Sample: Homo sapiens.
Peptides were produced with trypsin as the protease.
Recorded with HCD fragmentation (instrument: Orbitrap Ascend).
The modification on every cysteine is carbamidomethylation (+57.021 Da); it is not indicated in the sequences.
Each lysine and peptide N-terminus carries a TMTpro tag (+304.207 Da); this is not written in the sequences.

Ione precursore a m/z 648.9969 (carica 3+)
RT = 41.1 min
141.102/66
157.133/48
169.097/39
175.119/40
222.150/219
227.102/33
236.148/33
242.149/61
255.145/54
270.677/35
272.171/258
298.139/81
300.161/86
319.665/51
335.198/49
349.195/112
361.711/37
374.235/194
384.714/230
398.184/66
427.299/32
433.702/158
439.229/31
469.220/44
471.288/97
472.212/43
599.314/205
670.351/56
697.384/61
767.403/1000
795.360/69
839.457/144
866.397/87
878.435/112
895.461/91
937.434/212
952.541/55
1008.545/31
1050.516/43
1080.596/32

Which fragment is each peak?
175.12,y1
272.17,y2
599.31,y5
300.16,y5²⁺
670.35,y6
767.40,y7
895.46,y8
1008.55,y9
472.21,b1
795.36,b4
866.40,b5
937.43,b6
1050.52,b7
255.15,y2-NH3
878.44,y8-NH3
439.23,y8-H2O²⁺
471.29,b2-H3PO4
697.38,b4-H3PO4
839.46,b6-H3PO4
952.54,b7-H3PO4
1080.60,b8-H3PO4
141.10,internal PA-CO
169.10,internal PA
227.10,internal PE
242.15,internal LQ
298.14,internal PEA

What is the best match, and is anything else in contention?
S(ph)PPEAALQPAPTEPR
P(correct): 99%

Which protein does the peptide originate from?
Protein kintoun (DNAAF2, Q9NVR5), residues 240 to 254.